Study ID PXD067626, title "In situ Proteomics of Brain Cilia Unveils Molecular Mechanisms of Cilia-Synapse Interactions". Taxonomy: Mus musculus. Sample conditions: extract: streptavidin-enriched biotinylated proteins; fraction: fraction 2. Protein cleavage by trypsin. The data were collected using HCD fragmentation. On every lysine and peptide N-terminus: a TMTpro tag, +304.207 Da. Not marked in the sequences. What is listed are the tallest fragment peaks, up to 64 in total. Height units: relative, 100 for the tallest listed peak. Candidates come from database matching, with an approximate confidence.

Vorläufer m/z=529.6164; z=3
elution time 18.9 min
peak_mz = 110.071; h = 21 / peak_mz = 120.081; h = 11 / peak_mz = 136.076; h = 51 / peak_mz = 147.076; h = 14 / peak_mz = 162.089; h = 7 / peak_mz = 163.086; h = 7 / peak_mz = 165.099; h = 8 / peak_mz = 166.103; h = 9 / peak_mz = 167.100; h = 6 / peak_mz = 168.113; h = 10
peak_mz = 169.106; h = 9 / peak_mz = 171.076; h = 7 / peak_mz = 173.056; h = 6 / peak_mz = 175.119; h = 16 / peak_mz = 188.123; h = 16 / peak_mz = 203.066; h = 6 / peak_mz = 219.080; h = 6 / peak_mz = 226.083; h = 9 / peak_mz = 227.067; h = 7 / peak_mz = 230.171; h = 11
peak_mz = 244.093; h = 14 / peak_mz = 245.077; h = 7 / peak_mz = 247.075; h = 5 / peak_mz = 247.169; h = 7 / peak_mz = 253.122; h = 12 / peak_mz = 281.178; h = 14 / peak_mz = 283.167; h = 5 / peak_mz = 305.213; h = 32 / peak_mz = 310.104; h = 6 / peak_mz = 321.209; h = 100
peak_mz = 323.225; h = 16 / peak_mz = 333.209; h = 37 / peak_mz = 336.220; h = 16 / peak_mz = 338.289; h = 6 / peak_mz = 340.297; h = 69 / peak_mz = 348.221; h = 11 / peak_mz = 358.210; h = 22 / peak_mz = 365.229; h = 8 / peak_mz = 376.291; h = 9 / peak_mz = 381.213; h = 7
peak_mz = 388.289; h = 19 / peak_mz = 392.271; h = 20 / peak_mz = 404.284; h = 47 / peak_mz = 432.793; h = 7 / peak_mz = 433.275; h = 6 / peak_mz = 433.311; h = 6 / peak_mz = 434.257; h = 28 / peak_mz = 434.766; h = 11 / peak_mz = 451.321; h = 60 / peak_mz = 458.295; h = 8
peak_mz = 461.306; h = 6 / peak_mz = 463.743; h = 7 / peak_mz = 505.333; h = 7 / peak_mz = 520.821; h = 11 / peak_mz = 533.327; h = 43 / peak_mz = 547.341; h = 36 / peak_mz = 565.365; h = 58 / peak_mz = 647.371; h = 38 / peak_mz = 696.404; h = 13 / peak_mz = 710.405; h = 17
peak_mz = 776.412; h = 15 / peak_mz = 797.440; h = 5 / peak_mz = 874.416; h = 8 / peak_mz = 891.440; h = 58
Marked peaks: 305.213 is intact tag | 376.291 is a1 | 404.284 is b1 | 433.311 is y1-H2O | 451.321 is y1 | 505.333 is a2 | 533.327 is b2 | 565.365 is y2 | 647.371 is b3 | 696.404 is y3 | 776.412 is b4 | 874.416 is b5-NH3 | 891.440 is b5
Peptide call: VENEDMNK
Confidence: 0.99
Modified residues: only the fixed ones; Formula: C54[13C]14H113N13[15N]4O23S; Precursor error: +0.4 ppm; Share of listed intensity explained: 34%; Bond coverage: 7 of 7; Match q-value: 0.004; Protein: Septin-2 (Septin2, P42208); Location: 311-318; Residues the ladder does not order: none